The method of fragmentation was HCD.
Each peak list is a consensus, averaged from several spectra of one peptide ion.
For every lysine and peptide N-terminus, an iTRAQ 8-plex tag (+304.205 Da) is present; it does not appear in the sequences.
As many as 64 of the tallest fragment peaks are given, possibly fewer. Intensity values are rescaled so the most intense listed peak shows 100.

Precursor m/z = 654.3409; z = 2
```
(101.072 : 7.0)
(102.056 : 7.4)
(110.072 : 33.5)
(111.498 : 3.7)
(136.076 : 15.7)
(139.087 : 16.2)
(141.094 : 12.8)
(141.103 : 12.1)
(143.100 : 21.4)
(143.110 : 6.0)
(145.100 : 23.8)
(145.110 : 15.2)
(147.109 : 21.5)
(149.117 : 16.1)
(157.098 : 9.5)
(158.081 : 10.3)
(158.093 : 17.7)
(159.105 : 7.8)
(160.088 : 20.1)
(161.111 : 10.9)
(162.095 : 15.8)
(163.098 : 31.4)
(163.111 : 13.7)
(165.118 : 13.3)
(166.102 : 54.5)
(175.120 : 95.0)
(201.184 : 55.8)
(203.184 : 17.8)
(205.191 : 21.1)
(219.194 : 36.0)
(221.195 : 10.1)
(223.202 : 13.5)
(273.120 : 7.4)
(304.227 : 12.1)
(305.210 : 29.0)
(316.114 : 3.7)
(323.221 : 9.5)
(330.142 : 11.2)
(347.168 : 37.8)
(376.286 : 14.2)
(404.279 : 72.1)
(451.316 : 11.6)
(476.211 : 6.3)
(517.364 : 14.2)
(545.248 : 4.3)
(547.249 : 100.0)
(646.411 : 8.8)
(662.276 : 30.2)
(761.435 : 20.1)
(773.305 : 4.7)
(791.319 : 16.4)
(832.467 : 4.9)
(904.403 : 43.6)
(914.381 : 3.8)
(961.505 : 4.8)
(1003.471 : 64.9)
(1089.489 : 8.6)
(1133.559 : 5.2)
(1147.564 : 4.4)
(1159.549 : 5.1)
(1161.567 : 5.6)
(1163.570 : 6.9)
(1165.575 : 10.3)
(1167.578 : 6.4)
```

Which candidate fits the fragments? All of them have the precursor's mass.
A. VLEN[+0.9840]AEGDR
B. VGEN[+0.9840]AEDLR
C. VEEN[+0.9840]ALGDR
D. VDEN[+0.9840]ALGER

Answer: A (VLEN[+0.9840]AEGDR).

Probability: 99%
Peak assignments: 175.120 [y1]; 347.168 [y3]; 476.211 [y4]; 547.249 [y5]; 662.276 [y6]; 791.319 [y7]; 904.403 [y8]; 404.279 [b1]; 517.364 [b2]; 646.411 [b3]; 761.435 [b4]; 832.467 [b5]; 1133.559 [b8]; 158.093 [y1-NH3]; 273.120 [y2-NH3]; 330.142 [y3-NH3]; 773.305 [y7-H2O]; 376.286 [a1]; 316.114 [internal EN[+0.9840]A]; 102.056 [E immonium]; 305.210 [whole tag]